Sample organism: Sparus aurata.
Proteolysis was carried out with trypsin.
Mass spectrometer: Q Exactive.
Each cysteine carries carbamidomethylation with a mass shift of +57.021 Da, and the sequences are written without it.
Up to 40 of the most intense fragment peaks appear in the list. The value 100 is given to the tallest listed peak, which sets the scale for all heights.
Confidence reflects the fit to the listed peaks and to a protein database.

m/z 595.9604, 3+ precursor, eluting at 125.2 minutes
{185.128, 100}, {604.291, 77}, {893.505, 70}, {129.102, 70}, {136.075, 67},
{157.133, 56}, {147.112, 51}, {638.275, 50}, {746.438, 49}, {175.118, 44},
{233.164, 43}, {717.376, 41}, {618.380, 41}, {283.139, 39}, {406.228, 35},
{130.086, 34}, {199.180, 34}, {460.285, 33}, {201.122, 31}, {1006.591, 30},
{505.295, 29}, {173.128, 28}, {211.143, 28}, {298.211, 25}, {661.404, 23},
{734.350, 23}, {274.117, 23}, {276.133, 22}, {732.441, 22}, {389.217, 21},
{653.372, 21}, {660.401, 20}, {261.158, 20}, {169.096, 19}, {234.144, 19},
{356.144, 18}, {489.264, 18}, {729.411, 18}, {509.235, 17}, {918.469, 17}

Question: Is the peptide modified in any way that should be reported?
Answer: No.

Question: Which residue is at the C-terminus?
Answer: Lysine, i.e. K.

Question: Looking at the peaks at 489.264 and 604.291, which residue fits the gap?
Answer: The gap equals 115.027 and corresponds to aspartate (D), which has a residue mass of 115.027.

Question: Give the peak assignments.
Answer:
m/z 147.112: y1 +K
m/z 489.264: y4 +DNL
m/z 604.291: y5 +D
m/z 717.376: y6 +I
m/z 169.096: b2 +PA
m/z 283.139: b3 +N
m/z 509.235: b5 +PE
m/z 638.275: b6 +E
m/z 129.102: y1-H2O
m/z 130.086: y1-NH3
m/z 356.144: internal PEE

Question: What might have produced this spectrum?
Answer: PANPEEIGNFIDDNLK, almost certain, 99%

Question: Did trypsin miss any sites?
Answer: Missed sites: 0.